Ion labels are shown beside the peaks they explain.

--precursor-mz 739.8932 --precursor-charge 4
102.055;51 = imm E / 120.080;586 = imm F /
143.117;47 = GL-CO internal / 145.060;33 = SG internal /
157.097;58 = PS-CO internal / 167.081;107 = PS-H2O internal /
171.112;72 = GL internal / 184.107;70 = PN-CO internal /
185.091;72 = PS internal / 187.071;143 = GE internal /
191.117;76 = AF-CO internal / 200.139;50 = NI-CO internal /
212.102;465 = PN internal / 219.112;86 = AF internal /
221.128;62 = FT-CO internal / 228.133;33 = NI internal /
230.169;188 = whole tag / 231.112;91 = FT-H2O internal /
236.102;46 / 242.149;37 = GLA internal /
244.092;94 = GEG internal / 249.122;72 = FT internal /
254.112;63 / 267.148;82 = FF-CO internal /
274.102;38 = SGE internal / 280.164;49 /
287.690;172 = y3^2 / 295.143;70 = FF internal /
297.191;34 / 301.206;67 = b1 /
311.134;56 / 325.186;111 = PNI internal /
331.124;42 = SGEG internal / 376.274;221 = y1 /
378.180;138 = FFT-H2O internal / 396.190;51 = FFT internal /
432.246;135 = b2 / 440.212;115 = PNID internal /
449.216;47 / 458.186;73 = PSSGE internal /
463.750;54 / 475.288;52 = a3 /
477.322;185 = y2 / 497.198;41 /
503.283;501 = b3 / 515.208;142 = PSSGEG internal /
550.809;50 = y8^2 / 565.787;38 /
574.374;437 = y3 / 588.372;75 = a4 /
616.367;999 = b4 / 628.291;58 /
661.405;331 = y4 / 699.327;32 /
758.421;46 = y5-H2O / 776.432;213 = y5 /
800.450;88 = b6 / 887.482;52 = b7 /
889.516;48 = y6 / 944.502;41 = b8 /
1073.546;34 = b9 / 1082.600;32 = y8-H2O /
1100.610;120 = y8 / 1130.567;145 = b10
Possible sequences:
1. [+229.1629]-AMALPSSGEGLAFFTFPNIDSPTK[+229.1629] | high
Theoretical neutral mass: 2955.5458 Da; Precursor mass error: -0.7 ppm; Cleavages seen: 16 of 23; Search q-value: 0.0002; Protein: Heme oxygenase 1 (Hmox1, P14901)

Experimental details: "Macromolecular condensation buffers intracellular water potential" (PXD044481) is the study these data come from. Sample source (organism): Mus musculus. Sample conditions: material: primary lung fibroblasts; tmt channels: control, hypoosmotic, hyperosmotic, low temperature, high temperature (duplicates) mixed in one run. The digest was prepared with trypsin. Precursors were fragmented using HCD; instrument: Q Exactive.